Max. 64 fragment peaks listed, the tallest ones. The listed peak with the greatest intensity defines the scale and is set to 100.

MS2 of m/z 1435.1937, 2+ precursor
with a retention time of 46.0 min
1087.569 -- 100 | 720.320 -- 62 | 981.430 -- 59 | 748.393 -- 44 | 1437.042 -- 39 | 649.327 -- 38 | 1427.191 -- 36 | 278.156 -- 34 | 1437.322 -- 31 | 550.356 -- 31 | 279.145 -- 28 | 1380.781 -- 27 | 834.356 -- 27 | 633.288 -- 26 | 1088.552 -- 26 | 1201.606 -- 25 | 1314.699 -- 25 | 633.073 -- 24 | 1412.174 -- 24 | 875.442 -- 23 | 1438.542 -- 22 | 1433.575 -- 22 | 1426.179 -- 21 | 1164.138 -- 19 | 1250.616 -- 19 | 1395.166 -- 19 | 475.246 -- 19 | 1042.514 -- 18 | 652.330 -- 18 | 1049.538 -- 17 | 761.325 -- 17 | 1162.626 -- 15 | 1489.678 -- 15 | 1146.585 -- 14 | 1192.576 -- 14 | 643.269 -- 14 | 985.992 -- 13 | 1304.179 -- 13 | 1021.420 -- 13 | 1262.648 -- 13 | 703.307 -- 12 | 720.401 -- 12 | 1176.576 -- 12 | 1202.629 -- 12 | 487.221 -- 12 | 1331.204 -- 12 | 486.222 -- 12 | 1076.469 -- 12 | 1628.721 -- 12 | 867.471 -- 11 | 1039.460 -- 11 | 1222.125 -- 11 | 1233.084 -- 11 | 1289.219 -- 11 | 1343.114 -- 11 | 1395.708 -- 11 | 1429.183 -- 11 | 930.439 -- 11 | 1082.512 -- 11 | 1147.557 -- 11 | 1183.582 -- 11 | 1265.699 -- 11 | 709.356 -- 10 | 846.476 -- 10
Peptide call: IAEGDFSNFGDTTTLLNPEVVEEIMK (strong)
Elemental formula: C126H197N29O45S; Monoisotopic mass: 2868.3739 Da; Precursor error: -0.4 ppm; Bond coverage: 9 of 25; Order taken from the database: I1-A2, E3-D5, G10-V20, E22-I24, M25-K26
Annotated peaks:
y(2) 278.156
y(5) 649.327
y(6) 748.393
y(21)++ 1192.576
y(24)++ 1343.114
b(5) 486.222
b(6) 633.288
b(7) 720.320
b(8) 834.356
b(9) 981.430
y(21)-H2O++ 1183.582
b(10)-NH3 1021.420
prec-H2O++ 1426.179

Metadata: Sample: Flavobacterium sp. F52. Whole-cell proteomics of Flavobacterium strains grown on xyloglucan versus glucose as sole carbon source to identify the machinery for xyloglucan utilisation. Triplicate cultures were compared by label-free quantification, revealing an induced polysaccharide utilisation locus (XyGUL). The peptides result from digestion with trypsin. Which instrument? Orbitrap Fusion.